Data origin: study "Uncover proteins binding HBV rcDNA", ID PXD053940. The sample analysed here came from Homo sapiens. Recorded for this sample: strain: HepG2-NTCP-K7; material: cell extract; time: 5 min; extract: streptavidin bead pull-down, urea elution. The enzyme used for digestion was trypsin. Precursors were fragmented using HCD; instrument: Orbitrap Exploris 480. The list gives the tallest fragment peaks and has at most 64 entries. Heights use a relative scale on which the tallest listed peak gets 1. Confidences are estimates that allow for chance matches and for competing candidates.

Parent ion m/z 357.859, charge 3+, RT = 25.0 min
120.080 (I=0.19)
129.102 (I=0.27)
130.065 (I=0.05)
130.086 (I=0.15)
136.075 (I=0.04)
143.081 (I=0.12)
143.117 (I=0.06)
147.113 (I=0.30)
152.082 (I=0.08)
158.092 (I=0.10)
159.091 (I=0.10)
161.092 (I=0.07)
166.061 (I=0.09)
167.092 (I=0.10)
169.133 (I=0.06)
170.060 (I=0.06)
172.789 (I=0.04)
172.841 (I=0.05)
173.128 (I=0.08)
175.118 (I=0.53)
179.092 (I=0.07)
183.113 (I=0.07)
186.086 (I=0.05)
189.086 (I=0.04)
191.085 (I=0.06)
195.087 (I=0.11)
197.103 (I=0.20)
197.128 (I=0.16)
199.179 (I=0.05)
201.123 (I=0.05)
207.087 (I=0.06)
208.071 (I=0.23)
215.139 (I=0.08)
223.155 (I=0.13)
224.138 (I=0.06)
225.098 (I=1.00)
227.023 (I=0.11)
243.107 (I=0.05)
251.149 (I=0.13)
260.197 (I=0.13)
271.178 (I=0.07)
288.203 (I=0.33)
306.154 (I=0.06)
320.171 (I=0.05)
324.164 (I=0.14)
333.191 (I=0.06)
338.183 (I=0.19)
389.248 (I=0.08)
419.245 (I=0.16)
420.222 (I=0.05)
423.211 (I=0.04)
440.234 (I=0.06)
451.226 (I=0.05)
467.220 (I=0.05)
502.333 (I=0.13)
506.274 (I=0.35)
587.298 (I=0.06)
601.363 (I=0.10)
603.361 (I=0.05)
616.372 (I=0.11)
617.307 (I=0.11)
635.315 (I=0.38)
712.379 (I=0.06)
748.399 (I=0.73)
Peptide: VSHLESMLR
Match confidence: high, 99%
Mods: none
Calculated monoisotopic mass: 1070.5543 Da
Backbone bonds with an ion: 6 of 8
Species: Homo sapiens
Annotated peaks: [(158.092, "y1-NH3"), (175.118, "y1"), (271.178, "y2-NH3"), (288.203, "y2"), (306.154, "b3-H2O"), (320.171, "int(SHL-H2O)"), (324.164, "b3"), (338.183, "int(SHL)"), (419.245, "y3"), (467.220, "int(SHLE)"), (506.274, "y4"), (617.307, "y5-H2O"), (635.315, "y5"), (748.399, "y6")]